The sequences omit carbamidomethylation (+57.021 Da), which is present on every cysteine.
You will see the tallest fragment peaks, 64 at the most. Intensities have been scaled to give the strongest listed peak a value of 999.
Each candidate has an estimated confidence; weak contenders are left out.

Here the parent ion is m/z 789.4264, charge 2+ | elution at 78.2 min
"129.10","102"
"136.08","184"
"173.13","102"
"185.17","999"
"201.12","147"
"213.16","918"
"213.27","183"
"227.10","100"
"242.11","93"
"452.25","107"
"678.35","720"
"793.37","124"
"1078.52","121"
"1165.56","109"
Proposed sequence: VIVTSATIDPESFAK (confidence 90%)
Matched intensity: 83%; Bond coverage: 5 of 14; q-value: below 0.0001; Observed mass: 1576.838 Da; Residues the ladder does not order: V1-I2, V3-T4, S5-I8, P10-E11, S12-K15
Labelled peaks: y1-H2O (129.10), a2 (185.17), y2-NH3 (201.12), b2 (213.16), int. PE (227.10), y4 (452.25), y6 (678.35), y7 (793.37), y11 (1165.56)

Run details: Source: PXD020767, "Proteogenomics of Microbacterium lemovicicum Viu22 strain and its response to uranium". Sample: Microbacterium sp. LEw-1055. Sample details: strain: Viu22. Proteins were subjected to digestion with trypsin. Measurements were performed with Q Exactive HF as the instrument.